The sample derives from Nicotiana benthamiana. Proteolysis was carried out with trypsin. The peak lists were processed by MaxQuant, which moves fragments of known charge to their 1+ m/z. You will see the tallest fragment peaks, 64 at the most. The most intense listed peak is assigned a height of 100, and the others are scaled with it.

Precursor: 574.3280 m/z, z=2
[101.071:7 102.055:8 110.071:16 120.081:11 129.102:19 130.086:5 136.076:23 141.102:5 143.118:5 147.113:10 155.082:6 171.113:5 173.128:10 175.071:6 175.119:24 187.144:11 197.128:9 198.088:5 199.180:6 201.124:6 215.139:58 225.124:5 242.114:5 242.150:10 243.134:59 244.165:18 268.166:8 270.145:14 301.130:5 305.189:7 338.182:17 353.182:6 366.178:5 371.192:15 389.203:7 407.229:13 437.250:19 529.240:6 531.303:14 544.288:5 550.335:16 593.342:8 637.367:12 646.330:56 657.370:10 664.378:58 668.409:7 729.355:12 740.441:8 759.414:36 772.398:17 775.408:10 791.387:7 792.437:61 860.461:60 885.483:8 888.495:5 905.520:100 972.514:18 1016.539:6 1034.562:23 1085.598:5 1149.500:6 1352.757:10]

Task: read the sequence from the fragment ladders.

The 2+ precursor ion, m/z 574.3280, has neutral mass 1146.641 Da.

Beginning at water plus a proton (19.018), read the y ions from the C-terminus:
y1 175.119: +156.101 = R
y2 338.182: +163.063 = Y
y3 437.250: +99.068 = V
y4 550.335: +113.085 = L/I
y5 664.378: +114.043 = N
y6 792.437: +128.059 = Q
y7 905.520: +113.083 = L/I
y8 1034.562: +129.042 = E
Gap from the last y ion to MH+: 113.09 = L/I

LELQNLVYR is the matched peptide, and its calculated mass is 1146.640 Da. The steps do not tell L from I, so the letters chosen there are not shown by the ladders.

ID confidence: 0.99
Matched peaks:
- immonium Q, 101.071
- immonium E, 102.055
- immonium Y, 136.076
- y1, 175.119
- a2, 215.139
- b2-H2O, 225.124
- int. LQ, 242.150
- b2, 243.134
- y2, 338.182
- int. ELQ-H2O, 353.182
- int. ELQ, 371.192
- y3, 437.250
- y4, 550.335
- y5, 664.378
- y6-NH3, 775.408
- y6, 792.437
- y7-NH3, 888.495
- y7, 905.520
- y8, 1034.562